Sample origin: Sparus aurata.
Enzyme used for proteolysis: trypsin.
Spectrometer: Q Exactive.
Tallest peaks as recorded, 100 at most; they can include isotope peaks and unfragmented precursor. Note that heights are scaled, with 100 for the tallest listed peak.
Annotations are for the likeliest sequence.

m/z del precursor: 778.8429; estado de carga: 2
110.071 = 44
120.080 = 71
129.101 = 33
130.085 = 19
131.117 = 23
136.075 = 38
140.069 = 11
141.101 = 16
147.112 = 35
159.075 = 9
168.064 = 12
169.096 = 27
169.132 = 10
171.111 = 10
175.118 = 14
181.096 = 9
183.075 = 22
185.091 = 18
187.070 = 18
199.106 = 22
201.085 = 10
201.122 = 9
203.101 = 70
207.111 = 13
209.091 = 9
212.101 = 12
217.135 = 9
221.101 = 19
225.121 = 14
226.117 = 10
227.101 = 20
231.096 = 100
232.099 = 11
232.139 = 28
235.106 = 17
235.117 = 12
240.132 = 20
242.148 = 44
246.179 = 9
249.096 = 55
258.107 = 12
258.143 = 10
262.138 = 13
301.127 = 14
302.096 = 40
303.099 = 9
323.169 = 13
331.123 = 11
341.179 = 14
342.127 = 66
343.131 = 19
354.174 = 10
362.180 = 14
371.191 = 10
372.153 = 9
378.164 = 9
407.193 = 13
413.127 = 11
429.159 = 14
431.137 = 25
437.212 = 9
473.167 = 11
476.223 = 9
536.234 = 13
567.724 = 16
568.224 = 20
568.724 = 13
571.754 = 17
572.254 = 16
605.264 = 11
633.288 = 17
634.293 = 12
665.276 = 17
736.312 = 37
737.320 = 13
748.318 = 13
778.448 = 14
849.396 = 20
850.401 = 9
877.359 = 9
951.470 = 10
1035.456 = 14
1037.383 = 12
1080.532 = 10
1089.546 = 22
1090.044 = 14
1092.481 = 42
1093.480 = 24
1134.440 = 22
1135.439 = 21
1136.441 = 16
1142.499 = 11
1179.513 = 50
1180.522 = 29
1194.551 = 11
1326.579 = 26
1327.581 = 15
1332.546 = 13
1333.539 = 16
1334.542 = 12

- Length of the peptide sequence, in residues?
  14 amino acid residues.

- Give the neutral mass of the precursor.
  1555.671 Da, i.e. (m/z − 1.00728) × 2.

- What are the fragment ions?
  y(1) = 147.11, y(3) = 407.19, y(4) = 536.23, y(5) = 665.28, y(6) = 736.31, y(7) = 849.40, y(9) = 1035.46, y(10) = 1092.48, y(11) = 1179.51, y(12) = 1326.58, b(2) = 231.10, b(3) = 378.16, y(1)-H2O = 129.10, y(1)-NH3 = 130.09, y(2)-H2O = 258.14, a(2) = 203.10, int(SGGE) = 331.12, int(GEIA) = 371.19, immonium F = 120.08, b(2) isotope = 232.10, y(6) isotope = 737.32, y(7) isotope = 850.40, y(10) isotope = 1093.48, y(11) isotope = 1180.52, y(12) isotope = 1327.58

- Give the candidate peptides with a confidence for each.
  #1 TEFSGGEIAEEMEK: near certain, 99%